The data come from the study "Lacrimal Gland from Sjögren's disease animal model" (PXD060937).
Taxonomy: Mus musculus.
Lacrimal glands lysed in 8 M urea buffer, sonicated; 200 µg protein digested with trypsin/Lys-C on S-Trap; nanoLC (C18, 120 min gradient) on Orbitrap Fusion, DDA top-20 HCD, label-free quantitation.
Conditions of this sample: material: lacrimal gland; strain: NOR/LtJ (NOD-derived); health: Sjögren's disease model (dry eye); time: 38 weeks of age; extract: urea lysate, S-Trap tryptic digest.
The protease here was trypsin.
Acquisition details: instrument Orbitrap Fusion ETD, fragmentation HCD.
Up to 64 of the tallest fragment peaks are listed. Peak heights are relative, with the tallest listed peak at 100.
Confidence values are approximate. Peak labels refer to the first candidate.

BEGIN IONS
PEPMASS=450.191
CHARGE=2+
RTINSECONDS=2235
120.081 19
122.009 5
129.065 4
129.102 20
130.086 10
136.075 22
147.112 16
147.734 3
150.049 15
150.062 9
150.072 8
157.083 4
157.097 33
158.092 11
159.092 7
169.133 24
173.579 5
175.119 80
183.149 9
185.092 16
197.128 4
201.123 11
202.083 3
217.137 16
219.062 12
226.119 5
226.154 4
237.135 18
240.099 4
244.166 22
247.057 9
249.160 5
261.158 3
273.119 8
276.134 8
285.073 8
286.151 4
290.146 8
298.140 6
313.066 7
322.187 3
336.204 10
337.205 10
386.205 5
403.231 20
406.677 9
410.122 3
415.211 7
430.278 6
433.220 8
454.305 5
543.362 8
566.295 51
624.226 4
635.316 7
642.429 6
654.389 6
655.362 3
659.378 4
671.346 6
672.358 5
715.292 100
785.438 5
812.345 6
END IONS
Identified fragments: 175.119 -> y1, 290.146 -> y2, 403.231 -> y3, 566.295 -> y4, 715.292 -> y5, 812.345 -> y6, 406.677 -> y6^2, 185.092 -> b2, 158.092 -> y1-17, 273.119 -> y2-17, 386.205 -> y3-17, 157.097 -> a2, 219.062 -> int PC[Methylthio]-28, 247.057 -> int PC[Methylthio], 285.073 -> int C[Methylthio]Y-28, 313.066 -> int C[Methylthio]Y, 410.122 -> int PC[Methylthio]Y, 136.075 -> immonium Y
Candidate: SPC[Methylthio]YIDR
Assignment confidence: almost certain, 99%
PTMs: methylthio (MMTS) blocking on C3 | Theoretical neutral mass: 898.3677 Da | Bonds covered: 6 of 6 | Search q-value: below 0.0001 | Precursor neutral mass: 898.367 Da | Order not fixed by the main ion series: none